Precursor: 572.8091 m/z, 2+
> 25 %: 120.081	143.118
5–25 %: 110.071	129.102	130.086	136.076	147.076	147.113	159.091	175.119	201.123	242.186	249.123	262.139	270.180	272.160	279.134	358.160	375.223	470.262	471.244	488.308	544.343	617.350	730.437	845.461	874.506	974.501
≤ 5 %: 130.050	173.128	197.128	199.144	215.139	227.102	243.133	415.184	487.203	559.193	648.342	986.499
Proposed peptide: [Carbamidomethyl]-IEDIELLDK - fairly high, 90%
Modifications: carbamidomethylation on the N-terminus
Chemical formula: C50H85N11O19
Theoretical neutral mass: 1143.6023 Da
Precursor mass error: +1.2 ppm
Share of listed intensity explained: 54%
Bond coverage: 8 of 8
Residues the ladder does not order: none
Peak annotations: 129.102 is y1-H2O, 130.086 is y1-NH3, 143.118 is a1, 147.113 is y1, 215.139 is IE-CO internal, 243.133 is IE internal, 262.139 is y2, 272.160 is a2, 358.160 is EDI internal, 375.223 is y3, 415.184 is b3, 471.244 is DIEL internal, 487.203 is EDIE internal, 488.308 is y4, 617.350 is y5, 730.437 is y6, 845.461 is y7, 974.501 is y8

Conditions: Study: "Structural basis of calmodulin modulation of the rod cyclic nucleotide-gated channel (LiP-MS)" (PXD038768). The sample was sourced from Bos taurus. Digested with trypsin. The measurements used Orbitrap Exploris 480 as the mass spectrometer and HCD for fragmentation.